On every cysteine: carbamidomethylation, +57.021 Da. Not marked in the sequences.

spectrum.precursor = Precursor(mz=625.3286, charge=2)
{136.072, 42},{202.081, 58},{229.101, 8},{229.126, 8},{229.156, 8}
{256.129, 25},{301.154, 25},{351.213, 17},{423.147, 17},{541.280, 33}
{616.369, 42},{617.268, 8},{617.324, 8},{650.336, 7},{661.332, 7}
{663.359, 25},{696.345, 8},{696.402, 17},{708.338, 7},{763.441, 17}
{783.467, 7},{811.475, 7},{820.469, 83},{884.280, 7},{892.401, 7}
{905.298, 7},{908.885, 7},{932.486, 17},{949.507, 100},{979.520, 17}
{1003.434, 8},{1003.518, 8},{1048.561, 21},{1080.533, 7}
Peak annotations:
y5 616.369
y6 763.441
y7 820.469
y8 949.507
y9 1048.561
b2 202.081
b3 301.154
y8-17 932.486
b6-17 617.268
Peptide candidates:
  SNVEGFSQLLR (0.99)
Chemical formula: C54H88N16O18; Calculated mass: 1248.6463 Da; Error: -2.9 ppm; Explained intensity: 54%; Bonds covered: 5 of 10; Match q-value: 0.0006; Taxon: Cicer arietinum; Residues the ladder does not order: S1-N2, S7-R11

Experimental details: This sample is of Cicer arietinum origin. Protein digestion was performed with trypsin. Source instrument: TripleTOF 6600.